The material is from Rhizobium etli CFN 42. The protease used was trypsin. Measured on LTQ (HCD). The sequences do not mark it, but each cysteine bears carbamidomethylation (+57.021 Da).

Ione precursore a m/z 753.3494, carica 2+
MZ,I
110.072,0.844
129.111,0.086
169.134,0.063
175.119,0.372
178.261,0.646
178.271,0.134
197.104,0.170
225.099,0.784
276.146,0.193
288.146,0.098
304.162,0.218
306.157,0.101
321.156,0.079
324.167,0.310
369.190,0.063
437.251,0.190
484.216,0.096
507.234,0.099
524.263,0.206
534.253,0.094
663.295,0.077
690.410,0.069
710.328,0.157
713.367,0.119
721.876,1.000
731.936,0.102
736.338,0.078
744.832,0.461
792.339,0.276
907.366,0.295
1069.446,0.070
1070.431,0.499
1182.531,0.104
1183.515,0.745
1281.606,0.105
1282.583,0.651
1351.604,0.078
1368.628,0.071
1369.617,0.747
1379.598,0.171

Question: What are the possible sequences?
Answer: HSVLYDQETEER
Match confidence: almost certain
Other candidates: nothing close

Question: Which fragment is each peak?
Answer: 110.072 imm H, 175.119 y1, 197.104 a2, 225.099 b2, 304.162 y2, 306.157 b3-H2O, 324.167 b3, 437.251 b4, 534.253 y4, 663.295 y5, 744.832 prec-NH3^2, 1069.446 y8, 1182.531 y9, 1281.606 y10, 1351.604 y11-NH3, 1368.628 y11

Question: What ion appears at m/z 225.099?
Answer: That peak, m/z 225.099, is b2: the first 2 residues (HS), charge 1+.

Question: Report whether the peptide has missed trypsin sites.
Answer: Zero missed sites.